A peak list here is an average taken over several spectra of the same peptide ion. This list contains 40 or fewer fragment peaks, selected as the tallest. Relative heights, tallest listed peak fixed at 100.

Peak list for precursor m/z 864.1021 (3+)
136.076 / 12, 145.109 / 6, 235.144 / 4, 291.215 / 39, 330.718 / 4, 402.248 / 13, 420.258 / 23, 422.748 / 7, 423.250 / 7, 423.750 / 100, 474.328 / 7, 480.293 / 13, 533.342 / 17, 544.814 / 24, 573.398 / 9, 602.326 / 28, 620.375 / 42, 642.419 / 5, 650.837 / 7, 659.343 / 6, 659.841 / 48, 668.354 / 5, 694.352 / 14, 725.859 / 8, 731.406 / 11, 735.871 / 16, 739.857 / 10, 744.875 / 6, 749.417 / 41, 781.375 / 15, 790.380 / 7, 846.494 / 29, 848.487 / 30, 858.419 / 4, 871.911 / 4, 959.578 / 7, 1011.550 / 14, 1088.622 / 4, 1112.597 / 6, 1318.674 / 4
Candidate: [+144.1021]-GK[+144.1021]VSADIEDDC[+57.0215]TYVESLEK[+144.1021] (0.99)
Modifications: an iTRAQ 4-plex tag on the N-terminus, an iTRAQ 4-plex tag on K2, carbamidomethylation on C11 and an iTRAQ 4-plex tag on K19
Explained intensity: 88%
Bonds covered: 16 of 18
Source protein: Inositol-3-phosphate synthase 1 (INO1, Q8I3Y8)
Position in protein: 422-440
Taxon: Plasmodium falciparum
Stretches of unproven order: G1-K2, A5-D6
Interpreted peaks: 423.750 -> b6 2+; 659.841 -> b10 2+; 620.375 -> y4; 749.417 -> y5; 291.215 -> y1; 848.487 -> y6; 846.494 -> b6; 602.326 -> b9 2+; 544.814 -> b8 2+; 420.258 -> y2; 533.342 -> y3; 781.375 -> b12-H2O 2+; 1011.550 -> y7; 402.248 -> y2-H2O; 480.293 -> b7 2+; 136.076 -> immonium Y; 731.406 -> y5-H2O; 739.857 -> b11 2+; 573.398 -> b3; 790.380 -> b12 2+; 959.578 -> b7; 650.837 -> b10-H2O 2+; 474.328 -> b2; 145.109 -> tag ion; 1112.597 -> y8; 642.419 -> b4-H2O; 1088.622 -> b8; 1318.674 -> b10; 871.911 -> b13 2+; 330.718 -> b4 2+

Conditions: The analysed material came from Plasmodium falciparum. The experiment used HCD for fragmentation.